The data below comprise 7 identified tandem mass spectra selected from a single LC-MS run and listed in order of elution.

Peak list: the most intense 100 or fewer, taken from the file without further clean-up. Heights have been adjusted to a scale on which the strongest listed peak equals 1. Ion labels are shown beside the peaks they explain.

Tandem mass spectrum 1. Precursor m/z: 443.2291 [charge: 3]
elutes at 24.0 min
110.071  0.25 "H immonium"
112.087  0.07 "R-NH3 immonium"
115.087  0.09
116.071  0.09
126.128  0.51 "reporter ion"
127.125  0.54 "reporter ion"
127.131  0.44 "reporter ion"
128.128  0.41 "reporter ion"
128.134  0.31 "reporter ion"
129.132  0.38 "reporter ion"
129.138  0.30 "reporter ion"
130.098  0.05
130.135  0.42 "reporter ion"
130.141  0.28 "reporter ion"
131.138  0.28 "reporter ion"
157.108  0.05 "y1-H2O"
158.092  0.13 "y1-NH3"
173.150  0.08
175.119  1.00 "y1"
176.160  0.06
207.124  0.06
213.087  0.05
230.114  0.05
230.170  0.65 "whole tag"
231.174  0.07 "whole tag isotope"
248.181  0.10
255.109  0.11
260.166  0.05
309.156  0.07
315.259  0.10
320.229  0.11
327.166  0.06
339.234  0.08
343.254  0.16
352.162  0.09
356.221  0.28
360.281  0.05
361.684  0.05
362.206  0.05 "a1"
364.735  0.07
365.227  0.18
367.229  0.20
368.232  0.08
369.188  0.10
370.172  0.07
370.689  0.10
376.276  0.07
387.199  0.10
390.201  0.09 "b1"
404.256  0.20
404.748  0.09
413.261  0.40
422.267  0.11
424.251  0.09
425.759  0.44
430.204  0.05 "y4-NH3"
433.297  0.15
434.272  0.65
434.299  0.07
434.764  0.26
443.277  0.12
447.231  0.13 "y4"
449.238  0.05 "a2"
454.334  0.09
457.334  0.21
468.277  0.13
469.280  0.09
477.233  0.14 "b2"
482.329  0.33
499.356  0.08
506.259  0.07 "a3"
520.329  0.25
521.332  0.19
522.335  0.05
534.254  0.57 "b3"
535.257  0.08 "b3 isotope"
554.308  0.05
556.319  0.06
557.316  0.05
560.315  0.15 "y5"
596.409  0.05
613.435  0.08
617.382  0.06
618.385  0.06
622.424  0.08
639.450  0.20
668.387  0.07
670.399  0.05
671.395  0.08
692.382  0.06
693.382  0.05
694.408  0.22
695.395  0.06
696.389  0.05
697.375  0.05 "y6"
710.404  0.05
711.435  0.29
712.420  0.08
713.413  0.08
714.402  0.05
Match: (+229.16)-C(+57.02)SGPHINSAR - secure, 99%

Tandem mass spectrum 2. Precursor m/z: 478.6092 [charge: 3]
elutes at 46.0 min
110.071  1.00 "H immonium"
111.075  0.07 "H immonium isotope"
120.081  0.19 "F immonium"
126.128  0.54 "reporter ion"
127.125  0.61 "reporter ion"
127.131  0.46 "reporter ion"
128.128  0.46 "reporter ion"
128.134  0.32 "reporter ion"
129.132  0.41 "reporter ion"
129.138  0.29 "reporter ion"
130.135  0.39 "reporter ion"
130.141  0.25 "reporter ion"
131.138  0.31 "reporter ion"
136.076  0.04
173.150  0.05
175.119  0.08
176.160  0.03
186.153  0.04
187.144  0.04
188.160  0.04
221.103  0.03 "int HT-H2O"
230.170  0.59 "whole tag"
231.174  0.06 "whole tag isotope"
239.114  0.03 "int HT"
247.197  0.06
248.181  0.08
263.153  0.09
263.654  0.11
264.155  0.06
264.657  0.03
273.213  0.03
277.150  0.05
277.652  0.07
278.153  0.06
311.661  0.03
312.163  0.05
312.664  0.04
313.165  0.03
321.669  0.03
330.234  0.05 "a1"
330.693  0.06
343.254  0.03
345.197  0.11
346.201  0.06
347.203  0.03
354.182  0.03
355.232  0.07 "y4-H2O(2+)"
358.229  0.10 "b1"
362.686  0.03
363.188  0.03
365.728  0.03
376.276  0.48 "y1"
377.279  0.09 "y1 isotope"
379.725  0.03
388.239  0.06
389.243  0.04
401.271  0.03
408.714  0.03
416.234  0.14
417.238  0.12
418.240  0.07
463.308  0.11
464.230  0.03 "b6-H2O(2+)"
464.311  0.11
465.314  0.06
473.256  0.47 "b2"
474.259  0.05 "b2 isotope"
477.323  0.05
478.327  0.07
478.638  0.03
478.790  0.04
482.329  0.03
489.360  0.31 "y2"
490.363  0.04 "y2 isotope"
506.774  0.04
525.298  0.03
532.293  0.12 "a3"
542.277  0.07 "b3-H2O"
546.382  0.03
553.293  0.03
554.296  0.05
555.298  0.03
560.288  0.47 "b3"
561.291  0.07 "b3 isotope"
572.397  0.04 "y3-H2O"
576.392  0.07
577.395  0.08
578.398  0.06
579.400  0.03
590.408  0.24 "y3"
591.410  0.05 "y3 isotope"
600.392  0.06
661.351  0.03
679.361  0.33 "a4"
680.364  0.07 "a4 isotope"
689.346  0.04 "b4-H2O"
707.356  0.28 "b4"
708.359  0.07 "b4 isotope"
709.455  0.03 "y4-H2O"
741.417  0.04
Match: (+229.16)-QDSFHTLK(+229.16) - secure, 99%

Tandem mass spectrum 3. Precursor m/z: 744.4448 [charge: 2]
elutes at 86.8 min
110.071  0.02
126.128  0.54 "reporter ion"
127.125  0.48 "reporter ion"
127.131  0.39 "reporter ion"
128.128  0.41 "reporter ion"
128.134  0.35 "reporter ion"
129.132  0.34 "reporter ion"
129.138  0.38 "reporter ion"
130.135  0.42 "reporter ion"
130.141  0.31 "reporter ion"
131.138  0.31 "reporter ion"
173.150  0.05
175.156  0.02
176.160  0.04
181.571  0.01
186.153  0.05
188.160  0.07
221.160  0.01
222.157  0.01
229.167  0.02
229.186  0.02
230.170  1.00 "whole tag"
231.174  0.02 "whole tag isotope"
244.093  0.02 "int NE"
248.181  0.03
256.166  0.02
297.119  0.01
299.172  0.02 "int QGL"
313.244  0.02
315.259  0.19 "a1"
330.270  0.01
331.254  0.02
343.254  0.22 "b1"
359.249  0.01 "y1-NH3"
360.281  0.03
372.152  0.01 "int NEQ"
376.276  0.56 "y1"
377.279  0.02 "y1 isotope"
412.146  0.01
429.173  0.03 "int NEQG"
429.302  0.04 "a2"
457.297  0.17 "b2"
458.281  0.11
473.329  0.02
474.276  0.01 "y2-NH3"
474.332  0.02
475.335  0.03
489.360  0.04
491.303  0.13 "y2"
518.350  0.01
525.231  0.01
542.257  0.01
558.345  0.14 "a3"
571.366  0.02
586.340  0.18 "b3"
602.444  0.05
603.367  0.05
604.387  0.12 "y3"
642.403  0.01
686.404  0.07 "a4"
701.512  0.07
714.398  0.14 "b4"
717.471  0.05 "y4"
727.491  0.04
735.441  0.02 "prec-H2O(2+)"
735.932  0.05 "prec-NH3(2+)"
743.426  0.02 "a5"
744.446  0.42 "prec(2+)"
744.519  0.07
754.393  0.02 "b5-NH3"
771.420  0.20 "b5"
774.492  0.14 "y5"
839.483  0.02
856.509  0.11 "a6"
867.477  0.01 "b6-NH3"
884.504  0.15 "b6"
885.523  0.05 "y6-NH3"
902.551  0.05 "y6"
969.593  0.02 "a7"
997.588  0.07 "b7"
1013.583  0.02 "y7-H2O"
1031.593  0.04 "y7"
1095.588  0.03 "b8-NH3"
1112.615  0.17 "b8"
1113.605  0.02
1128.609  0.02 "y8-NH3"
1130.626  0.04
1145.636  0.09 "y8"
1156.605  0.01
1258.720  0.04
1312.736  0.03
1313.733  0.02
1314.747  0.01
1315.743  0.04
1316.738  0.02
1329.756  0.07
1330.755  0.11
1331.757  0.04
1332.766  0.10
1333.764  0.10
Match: (+229.16)-LNEQGLLDK(+229.16) - secure, 99%

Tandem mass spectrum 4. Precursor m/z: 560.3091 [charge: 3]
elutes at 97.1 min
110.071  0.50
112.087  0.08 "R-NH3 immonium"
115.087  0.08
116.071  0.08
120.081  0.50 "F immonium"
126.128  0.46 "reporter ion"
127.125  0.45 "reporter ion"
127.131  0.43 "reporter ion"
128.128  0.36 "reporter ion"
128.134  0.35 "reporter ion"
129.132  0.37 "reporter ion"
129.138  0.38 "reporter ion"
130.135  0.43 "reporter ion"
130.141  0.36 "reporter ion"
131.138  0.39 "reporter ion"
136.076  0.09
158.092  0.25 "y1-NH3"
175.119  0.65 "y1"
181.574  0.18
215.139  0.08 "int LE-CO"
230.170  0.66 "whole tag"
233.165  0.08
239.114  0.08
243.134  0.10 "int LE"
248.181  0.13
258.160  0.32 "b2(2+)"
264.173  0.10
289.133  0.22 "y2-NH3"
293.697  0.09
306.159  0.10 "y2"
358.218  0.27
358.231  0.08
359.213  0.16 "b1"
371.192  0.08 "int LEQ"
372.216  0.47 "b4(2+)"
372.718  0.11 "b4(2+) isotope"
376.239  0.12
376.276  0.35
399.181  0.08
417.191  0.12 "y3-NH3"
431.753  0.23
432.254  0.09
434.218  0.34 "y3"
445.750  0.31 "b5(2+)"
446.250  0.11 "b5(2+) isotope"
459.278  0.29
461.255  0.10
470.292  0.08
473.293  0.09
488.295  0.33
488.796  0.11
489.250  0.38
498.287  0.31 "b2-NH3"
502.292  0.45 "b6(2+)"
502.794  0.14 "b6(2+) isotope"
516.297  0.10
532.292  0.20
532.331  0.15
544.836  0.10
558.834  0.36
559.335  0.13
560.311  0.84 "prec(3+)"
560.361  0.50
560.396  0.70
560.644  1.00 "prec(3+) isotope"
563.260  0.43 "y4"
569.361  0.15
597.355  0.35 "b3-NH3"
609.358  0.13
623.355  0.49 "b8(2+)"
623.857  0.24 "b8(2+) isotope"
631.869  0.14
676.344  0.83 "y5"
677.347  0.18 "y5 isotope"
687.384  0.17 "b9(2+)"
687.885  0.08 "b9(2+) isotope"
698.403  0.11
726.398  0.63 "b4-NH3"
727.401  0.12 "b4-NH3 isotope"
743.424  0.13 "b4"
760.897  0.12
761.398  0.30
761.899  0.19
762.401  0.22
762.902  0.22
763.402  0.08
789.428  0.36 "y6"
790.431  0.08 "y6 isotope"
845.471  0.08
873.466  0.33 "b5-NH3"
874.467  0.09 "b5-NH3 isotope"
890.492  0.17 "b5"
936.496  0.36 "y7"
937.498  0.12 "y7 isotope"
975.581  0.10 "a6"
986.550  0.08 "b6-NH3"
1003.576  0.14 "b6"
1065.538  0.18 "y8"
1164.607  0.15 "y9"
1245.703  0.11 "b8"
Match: (+229.16)-ERVEFILEQMR - secure, 99%

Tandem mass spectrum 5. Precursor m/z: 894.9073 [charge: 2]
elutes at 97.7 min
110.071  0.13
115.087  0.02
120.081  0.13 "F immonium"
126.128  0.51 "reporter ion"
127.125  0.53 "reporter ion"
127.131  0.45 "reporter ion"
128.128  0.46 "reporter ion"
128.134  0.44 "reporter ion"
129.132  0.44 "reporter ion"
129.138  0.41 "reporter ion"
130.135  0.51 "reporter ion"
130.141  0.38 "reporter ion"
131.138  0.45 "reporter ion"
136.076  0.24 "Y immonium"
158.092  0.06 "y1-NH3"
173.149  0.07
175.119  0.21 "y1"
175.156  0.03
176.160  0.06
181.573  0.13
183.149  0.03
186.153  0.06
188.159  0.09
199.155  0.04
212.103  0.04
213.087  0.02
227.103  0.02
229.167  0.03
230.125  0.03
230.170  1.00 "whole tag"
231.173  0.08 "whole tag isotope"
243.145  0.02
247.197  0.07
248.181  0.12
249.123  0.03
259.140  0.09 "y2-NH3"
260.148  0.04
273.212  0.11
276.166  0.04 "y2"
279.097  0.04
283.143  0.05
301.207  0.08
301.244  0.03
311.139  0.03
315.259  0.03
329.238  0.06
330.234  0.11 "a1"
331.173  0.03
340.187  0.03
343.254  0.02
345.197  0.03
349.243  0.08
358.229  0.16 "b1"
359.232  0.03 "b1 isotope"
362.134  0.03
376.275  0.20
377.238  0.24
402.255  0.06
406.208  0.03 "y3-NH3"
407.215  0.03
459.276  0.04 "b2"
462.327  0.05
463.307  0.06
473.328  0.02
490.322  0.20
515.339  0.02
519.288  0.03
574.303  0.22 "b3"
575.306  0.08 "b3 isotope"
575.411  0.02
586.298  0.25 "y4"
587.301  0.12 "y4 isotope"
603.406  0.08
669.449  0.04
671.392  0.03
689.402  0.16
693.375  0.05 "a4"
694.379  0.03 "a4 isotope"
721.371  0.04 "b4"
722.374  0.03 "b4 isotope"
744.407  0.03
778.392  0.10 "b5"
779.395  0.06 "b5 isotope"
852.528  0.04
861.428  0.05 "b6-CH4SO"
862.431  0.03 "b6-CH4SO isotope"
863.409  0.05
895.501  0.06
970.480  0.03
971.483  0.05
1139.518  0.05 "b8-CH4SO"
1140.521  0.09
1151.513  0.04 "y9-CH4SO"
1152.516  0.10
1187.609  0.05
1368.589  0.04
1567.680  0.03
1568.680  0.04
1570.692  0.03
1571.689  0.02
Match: (+229.16)-QTDFGM(+15.99)YDYFTR - secure, 99%

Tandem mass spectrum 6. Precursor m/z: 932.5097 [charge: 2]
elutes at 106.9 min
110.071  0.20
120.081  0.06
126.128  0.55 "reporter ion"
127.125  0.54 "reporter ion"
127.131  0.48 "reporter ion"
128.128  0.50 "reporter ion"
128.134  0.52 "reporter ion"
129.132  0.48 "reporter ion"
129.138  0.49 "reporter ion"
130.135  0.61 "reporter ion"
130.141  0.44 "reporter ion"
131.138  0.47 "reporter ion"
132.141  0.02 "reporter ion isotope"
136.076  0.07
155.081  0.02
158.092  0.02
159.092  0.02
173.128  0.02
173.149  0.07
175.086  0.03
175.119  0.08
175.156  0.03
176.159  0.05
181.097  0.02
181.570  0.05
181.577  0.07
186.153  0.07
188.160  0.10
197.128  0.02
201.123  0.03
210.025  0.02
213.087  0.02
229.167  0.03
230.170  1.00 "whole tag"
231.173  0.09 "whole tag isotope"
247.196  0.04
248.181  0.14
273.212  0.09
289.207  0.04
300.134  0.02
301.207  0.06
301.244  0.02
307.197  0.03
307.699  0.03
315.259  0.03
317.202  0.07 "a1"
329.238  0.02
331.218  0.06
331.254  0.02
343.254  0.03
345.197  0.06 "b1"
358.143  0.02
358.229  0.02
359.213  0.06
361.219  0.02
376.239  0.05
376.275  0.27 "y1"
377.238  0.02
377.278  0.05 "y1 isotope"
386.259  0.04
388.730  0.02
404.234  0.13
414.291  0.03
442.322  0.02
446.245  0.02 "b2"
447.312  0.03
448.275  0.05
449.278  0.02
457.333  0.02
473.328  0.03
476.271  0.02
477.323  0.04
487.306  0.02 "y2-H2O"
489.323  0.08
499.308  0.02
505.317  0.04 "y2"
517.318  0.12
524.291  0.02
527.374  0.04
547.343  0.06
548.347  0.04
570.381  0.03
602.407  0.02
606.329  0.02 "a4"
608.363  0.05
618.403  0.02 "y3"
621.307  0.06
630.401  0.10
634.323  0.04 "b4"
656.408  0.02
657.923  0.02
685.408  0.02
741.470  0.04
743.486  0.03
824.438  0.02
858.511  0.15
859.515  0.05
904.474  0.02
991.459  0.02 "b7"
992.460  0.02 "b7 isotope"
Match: (+229.16)-DTTSPMELAALEK(+229.16) - probable, 90%
Likely interfering peptide: (+229.16)-SSILLDVK(+229.16)PWDDETDM(+15.99)TK(+229.16), charge 3, m/z 932.83; its peaks: 404.23 is b2, 477.32 is y2, 517.32 is b3, 630.40 is b4, 743.49 is b5, 858.51 is b6

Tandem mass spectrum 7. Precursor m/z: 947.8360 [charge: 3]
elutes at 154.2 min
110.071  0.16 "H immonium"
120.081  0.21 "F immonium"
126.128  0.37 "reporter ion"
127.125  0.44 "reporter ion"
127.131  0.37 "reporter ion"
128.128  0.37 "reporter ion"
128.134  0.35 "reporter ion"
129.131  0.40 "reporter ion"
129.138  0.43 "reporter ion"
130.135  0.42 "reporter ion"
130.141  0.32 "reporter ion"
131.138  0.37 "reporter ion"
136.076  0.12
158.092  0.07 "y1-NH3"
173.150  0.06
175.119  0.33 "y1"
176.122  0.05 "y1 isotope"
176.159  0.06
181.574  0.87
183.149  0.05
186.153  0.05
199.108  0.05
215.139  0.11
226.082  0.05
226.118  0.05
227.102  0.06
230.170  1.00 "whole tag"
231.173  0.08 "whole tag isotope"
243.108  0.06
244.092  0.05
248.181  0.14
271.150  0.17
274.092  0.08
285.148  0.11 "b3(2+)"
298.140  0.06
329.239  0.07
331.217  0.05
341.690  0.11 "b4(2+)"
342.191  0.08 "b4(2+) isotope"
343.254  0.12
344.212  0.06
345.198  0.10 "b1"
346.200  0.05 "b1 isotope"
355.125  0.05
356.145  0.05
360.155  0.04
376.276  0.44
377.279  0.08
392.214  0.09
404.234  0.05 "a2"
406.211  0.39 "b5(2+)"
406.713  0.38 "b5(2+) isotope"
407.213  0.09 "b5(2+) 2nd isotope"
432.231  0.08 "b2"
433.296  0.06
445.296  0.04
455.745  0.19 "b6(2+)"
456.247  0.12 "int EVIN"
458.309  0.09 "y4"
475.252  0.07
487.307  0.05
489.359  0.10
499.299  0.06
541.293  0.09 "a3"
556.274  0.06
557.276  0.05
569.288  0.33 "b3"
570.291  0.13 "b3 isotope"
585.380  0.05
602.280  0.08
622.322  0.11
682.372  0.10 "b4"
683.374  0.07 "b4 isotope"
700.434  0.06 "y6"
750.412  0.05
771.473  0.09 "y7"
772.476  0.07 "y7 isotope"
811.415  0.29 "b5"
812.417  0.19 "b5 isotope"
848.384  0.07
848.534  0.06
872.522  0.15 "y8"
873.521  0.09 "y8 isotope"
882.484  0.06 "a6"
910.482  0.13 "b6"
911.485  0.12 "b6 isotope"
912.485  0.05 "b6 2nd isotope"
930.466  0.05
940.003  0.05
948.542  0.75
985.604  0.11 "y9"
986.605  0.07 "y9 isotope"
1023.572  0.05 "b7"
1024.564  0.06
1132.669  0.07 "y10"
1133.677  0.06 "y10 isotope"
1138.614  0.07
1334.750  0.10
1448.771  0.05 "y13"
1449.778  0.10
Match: (+229.16)-DSHLEVINQQDSNFITALELAVR - secure, 99%

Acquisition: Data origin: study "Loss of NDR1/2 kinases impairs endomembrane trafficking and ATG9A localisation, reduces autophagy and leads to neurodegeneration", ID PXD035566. This sample is of Mus musculus origin. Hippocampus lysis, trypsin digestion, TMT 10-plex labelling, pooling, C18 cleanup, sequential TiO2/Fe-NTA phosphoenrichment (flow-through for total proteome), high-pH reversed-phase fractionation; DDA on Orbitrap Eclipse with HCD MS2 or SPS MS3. Sample conditions: strain: C57BL/6J background; material: hippocampus; time: postnatal day 20; extract: total proteome (phospho-enrichment flow-through), high-pH reversed-phase fraction; tmt mix: 5 control and 5 Ndr1/2 double knockout hippocampi; fraction: high-pH fraction 4. Protein digestion was performed with trypsin. Fragmentation was carried out by HCD, with Orbitrap Eclipse as the instrument.